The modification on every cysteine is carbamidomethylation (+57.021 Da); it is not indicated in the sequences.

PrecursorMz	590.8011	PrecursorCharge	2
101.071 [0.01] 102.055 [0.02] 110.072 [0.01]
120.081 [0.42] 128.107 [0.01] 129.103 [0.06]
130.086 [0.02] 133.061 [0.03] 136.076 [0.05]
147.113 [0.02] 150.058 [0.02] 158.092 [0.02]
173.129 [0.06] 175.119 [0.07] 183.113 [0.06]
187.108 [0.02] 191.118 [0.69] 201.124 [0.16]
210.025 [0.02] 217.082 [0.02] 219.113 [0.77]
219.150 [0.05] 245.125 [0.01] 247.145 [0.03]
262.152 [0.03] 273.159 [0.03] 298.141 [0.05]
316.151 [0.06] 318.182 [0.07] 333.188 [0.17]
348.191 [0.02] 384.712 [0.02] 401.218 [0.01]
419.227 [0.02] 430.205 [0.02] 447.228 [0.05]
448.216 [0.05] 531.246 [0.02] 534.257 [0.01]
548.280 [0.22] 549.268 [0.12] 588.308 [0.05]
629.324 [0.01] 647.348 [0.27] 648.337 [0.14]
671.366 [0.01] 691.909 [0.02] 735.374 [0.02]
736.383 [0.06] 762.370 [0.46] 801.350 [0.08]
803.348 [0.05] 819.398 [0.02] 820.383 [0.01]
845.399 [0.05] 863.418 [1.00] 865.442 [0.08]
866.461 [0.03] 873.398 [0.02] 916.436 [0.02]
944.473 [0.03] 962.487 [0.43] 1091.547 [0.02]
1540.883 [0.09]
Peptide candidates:
1) AFVTDVTNASR, 99%
Precursor error: -0.6 ppm
Matched intensity: 81%
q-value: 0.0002
Source protein: Glycerol kinase, glycosomal (GK, Q9NJP9)
Residues: 182-192
Precursor neutral mass: 1179.588 Da
Order taken from the database: A1-F2
Peaks accounted for:
101.071 [0.01][none] 102.055 [0.02][none] 110.072 [0.01][none]
120.081 [0.42][Imm-F] 128.107 [0.01][none] 129.103 [0.06][none]
130.086 [0.02][none] 133.061 [0.03][none] 136.076 [0.05][none]
147.113 [0.02][none] 150.058 [0.02][none] 158.092 [0.02][y1-NH3]
173.129 [0.06][internal VT-CO] 175.119 [0.07][y1] 183.113 [0.06][internal VT-H2O]
187.108 [0.02][none] 191.118 [0.69][a2] 201.124 [0.16][internal VT]
210.025 [0.02][none] 217.082 [0.02][internal TD] 219.113 [0.77][b2]
219.150 [0.05][internal FV-CO] 245.125 [0.01][y2-NH3] 247.145 [0.03][internal FV]
262.152 [0.03][y2] 273.159 [0.03][none] 298.141 [0.05][internal VTD-H2O]
316.151 [0.06][internal VTD] 318.182 [0.07][b3] 333.188 [0.17][y3]
348.191 [0.02][internal FVT] 384.712 [0.02][none] 401.218 [0.01][b4-H2O]
419.227 [0.02][b4] 430.205 [0.02][y4-NH3] 447.228 [0.05][y4]
448.216 [0.05][none] 531.246 [0.02][y5-NH3] 534.257 [0.01][b5]
548.280 [0.22][y5] 549.268 [0.12][none] 588.308 [0.05][none]
629.324 [0.01][none] 647.348 [0.27][y6] 648.337 [0.14][none]
671.366 [0.01][none] 691.909 [0.02][none] 735.374 [0.02][none]
736.383 [0.06][none] 762.370 [0.46][y7] 801.350 [0.08][none]
803.348 [0.05][none] 819.398 [0.02][none] 820.383 [0.01][none]
845.399 [0.05][none] 863.418 [1.00][y8] 865.442 [0.08][none]
866.461 [0.03][none] 873.398 [0.02][none] 916.436 [0.02][none]
944.473 [0.03][y9-H2O] 962.487 [0.43][y9] 1091.547 [0.02][y10-H2O]
1540.883 [0.09][none]

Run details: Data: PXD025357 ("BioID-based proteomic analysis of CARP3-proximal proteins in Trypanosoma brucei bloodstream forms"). Source species: Trypanosoma brucei. Experimental condition: material: cells; time: bloodstream form. The protease here was trypsin. Instrument = Q Exactive. Fragment m/z values are singly charged equivalents where a charge could be assigned, and as recorded otherwise.